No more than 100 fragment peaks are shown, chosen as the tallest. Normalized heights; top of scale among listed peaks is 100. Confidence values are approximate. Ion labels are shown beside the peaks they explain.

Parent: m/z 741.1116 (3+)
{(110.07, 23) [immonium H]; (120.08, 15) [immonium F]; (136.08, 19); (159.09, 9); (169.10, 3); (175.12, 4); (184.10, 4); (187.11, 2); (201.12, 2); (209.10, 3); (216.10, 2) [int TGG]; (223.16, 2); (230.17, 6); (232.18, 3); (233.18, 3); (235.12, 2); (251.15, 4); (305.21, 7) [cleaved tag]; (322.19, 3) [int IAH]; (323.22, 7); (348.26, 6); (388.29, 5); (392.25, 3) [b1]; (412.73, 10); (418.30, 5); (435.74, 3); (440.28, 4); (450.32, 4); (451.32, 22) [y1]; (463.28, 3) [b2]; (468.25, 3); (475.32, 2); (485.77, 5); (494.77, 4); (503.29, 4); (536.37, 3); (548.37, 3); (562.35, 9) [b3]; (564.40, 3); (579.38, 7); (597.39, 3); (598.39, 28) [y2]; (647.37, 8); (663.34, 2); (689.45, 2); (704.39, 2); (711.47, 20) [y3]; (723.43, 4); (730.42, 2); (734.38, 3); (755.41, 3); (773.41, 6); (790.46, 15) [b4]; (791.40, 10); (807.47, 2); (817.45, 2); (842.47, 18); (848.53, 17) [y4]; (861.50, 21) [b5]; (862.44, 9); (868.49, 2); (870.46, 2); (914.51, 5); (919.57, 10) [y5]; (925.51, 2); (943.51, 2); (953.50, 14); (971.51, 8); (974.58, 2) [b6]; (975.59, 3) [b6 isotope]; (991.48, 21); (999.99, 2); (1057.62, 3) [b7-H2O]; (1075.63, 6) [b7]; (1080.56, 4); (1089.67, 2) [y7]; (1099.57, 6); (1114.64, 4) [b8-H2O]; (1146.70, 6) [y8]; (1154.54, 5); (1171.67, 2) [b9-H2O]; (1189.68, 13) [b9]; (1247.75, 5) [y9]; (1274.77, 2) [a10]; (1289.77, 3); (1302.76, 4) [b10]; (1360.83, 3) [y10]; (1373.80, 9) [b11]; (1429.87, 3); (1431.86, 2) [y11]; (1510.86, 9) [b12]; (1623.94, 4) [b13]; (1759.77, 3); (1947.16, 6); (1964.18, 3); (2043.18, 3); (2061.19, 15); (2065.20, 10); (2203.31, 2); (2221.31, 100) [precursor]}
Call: [+304.2071]-SAVK[+100.0160]ALTGGIAHLFK[+304.2071]
Confidence in the match: 0.90
Modifications: a TMTpro tag on the N-terminus, succinylation on K4 and a TMTpro tag on K15 | Chemical formula: C90[13C]14H171N21[15N]4O27 | Matched intensity: 52% | Bond coverage: 14 of 14 | Organism: Rattus norvegicus | Order not shown by the fragments: none

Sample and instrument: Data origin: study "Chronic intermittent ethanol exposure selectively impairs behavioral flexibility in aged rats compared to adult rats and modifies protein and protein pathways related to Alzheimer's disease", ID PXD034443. Source organism: Rattus norvegicus. Sample details: material: hippocampus; time: aged (70 weeks old at start); tmt mix: ethanol gavage and water gavage rats; fraction: 24. The digesting enzyme was trypsin. Spectra were acquired on Q Exactive HF.